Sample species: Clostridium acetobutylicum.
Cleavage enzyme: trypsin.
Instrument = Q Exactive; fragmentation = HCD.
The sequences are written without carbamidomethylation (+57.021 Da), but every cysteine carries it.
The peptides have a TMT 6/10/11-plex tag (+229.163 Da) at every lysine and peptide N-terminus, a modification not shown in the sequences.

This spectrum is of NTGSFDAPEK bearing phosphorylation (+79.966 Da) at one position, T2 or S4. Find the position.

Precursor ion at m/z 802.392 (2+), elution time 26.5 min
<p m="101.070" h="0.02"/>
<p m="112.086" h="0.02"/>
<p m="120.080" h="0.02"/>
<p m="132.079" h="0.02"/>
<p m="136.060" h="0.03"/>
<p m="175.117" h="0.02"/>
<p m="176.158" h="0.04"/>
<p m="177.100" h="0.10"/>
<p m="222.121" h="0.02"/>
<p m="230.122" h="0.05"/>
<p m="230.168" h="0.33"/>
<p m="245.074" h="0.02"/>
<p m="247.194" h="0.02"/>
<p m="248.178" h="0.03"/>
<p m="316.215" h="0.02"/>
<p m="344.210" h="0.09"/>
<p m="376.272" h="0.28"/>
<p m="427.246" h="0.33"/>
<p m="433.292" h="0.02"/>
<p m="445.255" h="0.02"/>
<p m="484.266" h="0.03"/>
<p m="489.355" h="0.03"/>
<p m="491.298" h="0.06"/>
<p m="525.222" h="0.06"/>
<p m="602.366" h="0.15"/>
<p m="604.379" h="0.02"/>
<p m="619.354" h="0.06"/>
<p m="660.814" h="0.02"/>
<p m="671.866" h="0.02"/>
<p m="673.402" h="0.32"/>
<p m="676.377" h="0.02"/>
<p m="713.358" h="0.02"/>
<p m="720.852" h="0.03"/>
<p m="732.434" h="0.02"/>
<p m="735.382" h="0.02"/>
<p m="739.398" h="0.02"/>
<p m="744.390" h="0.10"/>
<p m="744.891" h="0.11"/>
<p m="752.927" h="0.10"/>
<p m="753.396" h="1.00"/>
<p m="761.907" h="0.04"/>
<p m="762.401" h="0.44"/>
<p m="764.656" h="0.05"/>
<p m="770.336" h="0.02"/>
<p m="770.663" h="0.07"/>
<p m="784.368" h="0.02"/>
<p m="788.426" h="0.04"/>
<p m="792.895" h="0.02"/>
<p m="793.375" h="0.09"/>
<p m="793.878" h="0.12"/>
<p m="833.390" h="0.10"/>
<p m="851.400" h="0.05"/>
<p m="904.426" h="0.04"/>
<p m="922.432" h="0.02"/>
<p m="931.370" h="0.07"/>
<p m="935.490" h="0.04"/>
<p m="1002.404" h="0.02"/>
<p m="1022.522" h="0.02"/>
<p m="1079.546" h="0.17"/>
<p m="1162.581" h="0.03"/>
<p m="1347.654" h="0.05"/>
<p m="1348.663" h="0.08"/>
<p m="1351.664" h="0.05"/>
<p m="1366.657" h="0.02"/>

The modification is placed on T2, which gives NT[Phospho]GSFDAPEK. Localization to T2 is in line with b2+ at 525.222, y7+ at 1022.522 and y8+ at 1079.546; localization to S4 is not.

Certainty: 99%
Assignments:
mz,ion
753.396,parent-H3PO4++
427.246,b2-H3PO4+
230.168,whole tag
673.402,y4+
376.272,y1+
1079.546,y8+
602.366,y3+
793.878,parent-NH3++
833.390,b6-H3PO4+
793.375,parent-H2O++
344.210,b1+
931.370,b6+
525.222,b2+
788.426,y5+
904.426,b7-H3PO4+
935.490,y6+
1162.581,y9-H3PO4+
484.266,b3-H3PO4+
1022.522,y7+
120.080,immonium F
316.215,a1+
1002.404,b7+